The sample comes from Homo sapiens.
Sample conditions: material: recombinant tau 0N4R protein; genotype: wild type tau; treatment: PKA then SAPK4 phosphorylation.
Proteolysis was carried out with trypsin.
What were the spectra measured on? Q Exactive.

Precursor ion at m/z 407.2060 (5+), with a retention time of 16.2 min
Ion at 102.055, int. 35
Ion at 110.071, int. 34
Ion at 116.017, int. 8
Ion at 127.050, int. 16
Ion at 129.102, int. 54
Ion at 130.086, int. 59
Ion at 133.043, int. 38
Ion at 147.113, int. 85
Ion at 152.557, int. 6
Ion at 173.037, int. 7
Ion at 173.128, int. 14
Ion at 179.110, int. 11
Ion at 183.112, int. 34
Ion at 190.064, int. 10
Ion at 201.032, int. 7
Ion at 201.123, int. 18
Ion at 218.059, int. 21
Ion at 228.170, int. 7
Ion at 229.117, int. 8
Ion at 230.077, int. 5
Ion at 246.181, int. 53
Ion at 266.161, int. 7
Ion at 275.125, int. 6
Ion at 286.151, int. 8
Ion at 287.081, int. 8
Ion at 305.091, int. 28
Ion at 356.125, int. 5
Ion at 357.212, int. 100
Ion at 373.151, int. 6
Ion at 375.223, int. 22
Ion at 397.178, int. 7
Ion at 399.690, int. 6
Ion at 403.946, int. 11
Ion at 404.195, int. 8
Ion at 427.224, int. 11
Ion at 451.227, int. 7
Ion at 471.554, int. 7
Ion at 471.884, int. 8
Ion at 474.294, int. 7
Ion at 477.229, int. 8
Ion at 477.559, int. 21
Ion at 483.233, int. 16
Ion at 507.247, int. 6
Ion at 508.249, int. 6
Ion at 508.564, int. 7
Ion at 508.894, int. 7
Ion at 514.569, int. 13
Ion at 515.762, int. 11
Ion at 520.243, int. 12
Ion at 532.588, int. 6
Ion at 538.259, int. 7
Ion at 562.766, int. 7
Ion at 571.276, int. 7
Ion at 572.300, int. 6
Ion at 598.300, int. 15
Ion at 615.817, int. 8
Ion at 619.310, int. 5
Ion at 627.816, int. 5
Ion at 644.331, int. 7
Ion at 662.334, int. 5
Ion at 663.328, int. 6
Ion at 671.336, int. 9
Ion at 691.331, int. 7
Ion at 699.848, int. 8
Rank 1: C[Carbamidomethyl]GSLGNIHHK[Carboxymethyl]PGGGQVEVK
Reliability: speculative, 30%
Could also be: -
Measured neutral mass: 2030.994 Da
Peak identities: 102.055 -> immonium E | 110.071 -> immonium H | 129.102 -> y1-H2O | 130.086 -> y1-NH3 | 133.043 -> a1 | 147.113 -> y1 | 173.128 -> int SL-CO | 179.110 -> y3-H2O++ | 183.112 -> int SL-H2O | 190.064 -> a2 | 201.123 -> int SL | 218.059 -> b2 | 228.170 -> y2-H2O | 229.117 -> int VE | 246.181 -> y2 | 275.125 -> int HH | 287.081 -> b3-H2O | 305.091 -> b3 | 357.212 -> y3-H2O | 375.223 -> y3 | 427.224 -> y9-NH3++ | 474.294 -> y4 | 477.559 -> b14+++ | 520.243 -> b15+++